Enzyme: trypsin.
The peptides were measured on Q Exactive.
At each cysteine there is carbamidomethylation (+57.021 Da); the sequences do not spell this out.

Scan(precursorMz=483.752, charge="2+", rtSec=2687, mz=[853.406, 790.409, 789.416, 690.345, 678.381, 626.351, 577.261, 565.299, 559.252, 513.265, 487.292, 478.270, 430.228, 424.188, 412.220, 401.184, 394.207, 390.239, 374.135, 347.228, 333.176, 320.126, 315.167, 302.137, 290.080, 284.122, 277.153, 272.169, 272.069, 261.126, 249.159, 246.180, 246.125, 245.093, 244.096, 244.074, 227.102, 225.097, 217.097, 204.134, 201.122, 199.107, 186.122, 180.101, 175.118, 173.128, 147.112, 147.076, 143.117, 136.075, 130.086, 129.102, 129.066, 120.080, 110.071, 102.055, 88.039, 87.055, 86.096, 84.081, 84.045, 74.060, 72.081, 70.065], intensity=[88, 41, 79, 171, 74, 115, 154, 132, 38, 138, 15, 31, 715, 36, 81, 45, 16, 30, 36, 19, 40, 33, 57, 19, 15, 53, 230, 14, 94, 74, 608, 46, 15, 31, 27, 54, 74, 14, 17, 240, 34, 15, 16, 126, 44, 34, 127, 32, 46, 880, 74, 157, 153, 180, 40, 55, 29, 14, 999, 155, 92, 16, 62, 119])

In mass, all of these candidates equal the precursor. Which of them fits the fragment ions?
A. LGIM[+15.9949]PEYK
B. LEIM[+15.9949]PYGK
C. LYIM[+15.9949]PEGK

The answer is C.

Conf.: 0.99
Peaks accounted for:
147.11: y1
204.13: y2
333.18: y3
430.23: y4
577.26: y5
690.35: y6
853.41: y7
277.15: b2
390.24: b3
129.10: y1-H2O
130.09: y1-NH3
186.12: y2-H2O
315.17: y3-H2O
412.22: y4-H2O
513.27: y5-CH4SO
559.25: y5-H2O
626.35: y6-CH4SO
789.42: y7-CH4SO
249.16: a2
199.11: PE-CO internal
227.10: PE internal
245.09: M[+15.9949]P internal
261.13: IM[+15.9949] internal
284.12: PEG internal
374.14: M[+15.9949]PE internal
424.19: YIM[+15.9949] internal
70.07: P immonium
84.05: E-H2O immonium
84.08: K-NH3 immonium
86.10: L/I immonium
102.06: E immonium
136.08: Y immonium
Likely co-fragmented peptide: ECISMTVK, charge 2, m/z 484.23; its peaks: y2 246.18, b2 290.08, y3 347.23, y4 478.27, y5 565.30, y6 678.38